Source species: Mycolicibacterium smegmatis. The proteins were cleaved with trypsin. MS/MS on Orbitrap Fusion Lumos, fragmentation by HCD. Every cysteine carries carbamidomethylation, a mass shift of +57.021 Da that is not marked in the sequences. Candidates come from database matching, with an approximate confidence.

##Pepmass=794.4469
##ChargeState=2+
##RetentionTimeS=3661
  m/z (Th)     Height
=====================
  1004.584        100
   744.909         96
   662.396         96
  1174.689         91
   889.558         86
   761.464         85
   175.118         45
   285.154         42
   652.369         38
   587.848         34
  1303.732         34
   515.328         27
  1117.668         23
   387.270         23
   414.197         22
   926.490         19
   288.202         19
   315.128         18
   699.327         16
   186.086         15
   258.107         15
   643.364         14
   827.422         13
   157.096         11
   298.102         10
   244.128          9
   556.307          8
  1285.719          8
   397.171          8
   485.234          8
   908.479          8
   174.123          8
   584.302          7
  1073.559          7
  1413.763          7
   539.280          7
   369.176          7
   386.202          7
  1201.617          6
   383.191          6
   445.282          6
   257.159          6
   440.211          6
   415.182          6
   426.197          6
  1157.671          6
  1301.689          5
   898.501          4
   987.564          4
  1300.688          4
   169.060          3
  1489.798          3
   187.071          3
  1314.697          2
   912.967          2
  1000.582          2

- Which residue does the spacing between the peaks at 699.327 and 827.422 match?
  The gap is 128.095, which matches lysine (K), residue mass 128.095.

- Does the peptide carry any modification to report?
  No, nothing to report.

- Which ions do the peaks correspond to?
  175.12 → y1
288.20 → y2
387.27 → y3
515.33 → y4
662.40 → y5
761.46 → y6
889.56 → y7
445.28 → y7(2+)
1004.58 → y8
1117.67 → y9
1174.69 → y10
587.85 → y10(2+)
1303.73 → y11
652.37 → y11(2+)
744.91 → y13(2+)
157.10 → b2
285.15 → b3
414.20 → b4
584.30 → b6
699.33 → b7
827.42 → b8
926.49 → b9
1073.56 → b10
1201.62 → b11
1300.69 → b12
1413.76 → b13
987.56 → y8-NH3
1157.67 → y10-NH3
1285.72 → y11-H2O
643.36 → y11-H2O(2+)
397.17 → b4-NH3
908.48 → b9-H2O
257.16 → a3
386.20 → a4
556.31 → a6
898.50 → a9
169.06 → internal EG-H2O
186.09 → internal GQ
187.07 → internal EG
244.13 → internal DK
258.11 → internal QE
315.13 → internal GQE
415.18 → internal EGLD
1301.69 → b12+i

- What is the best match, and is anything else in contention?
  - VGQEGLDKVFQVLR [very high]